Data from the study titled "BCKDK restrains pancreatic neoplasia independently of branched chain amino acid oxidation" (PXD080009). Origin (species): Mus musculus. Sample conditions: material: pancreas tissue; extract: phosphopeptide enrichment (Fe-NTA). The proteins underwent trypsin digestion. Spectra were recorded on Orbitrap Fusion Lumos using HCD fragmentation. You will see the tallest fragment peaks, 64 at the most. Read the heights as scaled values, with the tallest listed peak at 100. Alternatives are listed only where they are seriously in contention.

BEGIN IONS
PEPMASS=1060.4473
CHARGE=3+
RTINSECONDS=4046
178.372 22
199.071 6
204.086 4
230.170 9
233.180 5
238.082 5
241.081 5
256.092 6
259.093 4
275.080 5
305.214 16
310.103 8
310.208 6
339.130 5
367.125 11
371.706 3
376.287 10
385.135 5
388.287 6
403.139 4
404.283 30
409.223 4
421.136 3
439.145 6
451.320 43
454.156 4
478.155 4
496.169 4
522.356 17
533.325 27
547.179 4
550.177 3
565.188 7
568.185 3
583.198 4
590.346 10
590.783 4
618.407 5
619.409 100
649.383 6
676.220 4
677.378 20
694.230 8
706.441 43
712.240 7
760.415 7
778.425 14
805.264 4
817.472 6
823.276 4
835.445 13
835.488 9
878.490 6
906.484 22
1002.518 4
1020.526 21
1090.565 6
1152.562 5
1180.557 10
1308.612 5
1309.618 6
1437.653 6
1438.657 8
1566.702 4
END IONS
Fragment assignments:
241.081  internal EE-H2O
259.093  internal EE
275.080  internal NC(+57.02)
305.214  cleaved tag
310.208  y3(2+)
376.287  a1
403.139  internal NC(+57.02)Q
404.283  b1
451.320  y1
522.356  y2
533.325  b2
547.179  internal C(+57.02)QEE
590.346  b3
619.409  y3
649.383  a4
677.378  b4
706.441  y4
760.415  b5-H2O
778.425  b5
817.472  y5-H2O
835.445  b6
835.488  y5
878.490  a7
906.484  b7
1002.518  b8-H2O
1020.526  b8
1090.565  y8-H3PO4
1152.562  a9
1180.557  b9
1308.612  b10
1309.618  b10 iso1
1437.653  b11
1438.657  b11 iso1
1566.702  b12
Best candidate: (+304.21)-VEGSTGANC(+57.02)QEES(+79.97)EES(+79.97)GEESPAK(+304.21)
Chance of being right: 0.99
Mods: a TMTpro tag on the N-terminus, carbamidomethylation on C9, phosphorylation on S13, phosphorylation on S16 and a TMTpro tag on K23; Bonds covered: 17 of 22; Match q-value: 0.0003; Protein match: HIRA-interacting protein 3 (Hirip3, Q8BLH7); Position in protein: 219-241; Species: Mus musculus; Precursor neutral mass: 3178.320 Da; Residues whose order the peaks leave open: S13-E18